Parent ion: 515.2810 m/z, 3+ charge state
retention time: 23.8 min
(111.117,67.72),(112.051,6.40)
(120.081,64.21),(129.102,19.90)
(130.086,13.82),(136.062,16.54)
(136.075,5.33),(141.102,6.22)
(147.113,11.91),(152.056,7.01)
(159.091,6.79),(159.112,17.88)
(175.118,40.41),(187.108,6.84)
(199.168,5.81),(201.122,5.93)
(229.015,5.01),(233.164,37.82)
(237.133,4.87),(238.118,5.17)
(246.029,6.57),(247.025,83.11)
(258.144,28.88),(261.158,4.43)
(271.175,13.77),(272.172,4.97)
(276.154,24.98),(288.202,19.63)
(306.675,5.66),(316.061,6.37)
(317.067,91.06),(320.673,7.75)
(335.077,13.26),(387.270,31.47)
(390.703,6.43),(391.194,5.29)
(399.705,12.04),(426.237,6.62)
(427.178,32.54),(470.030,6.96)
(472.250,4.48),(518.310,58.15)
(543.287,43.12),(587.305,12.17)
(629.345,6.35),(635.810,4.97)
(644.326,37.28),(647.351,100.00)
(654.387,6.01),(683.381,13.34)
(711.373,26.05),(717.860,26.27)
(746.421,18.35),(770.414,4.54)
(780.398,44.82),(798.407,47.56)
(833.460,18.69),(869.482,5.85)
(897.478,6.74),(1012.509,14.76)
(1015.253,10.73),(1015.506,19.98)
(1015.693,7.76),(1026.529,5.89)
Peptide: SDRLAPASVEMVLR - 0.99
Mods: none
Calculated monoisotopic mass: 1542.8188 Da
Mass error: +1.5 ppm
Matched intensity: 43%
Bond coverage: 10 of 13
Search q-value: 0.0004
Fragment annotation:
175.118 y1
258.144 internal ASV
271.175 y2-NH3
288.202 y2
320.673 b6++
387.270 y3
390.703 b8-H2O++
391.194 b8-NH3++
399.705 b8++
472.250 b4
518.310 y4
543.287 b5
629.345 y5-H2O
647.351 y5
683.381 a7
711.373 b7
746.421 y6
770.414 a8
780.398 b8-H2O
798.407 b8
833.460 y7
869.482 a9
897.478 b9

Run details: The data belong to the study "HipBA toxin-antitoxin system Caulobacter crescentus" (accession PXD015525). Organism(s): Caulobacter vibrioides NA1000. Sample details: strain: NA1000; material: cells; genotype: wild type; time: exponential phase; medium: PYE; extract: SCX fraction, IMAC phosphopeptide enrichment. Cleavage enzyme: trypsin. Measured on Q Exactive (HCD).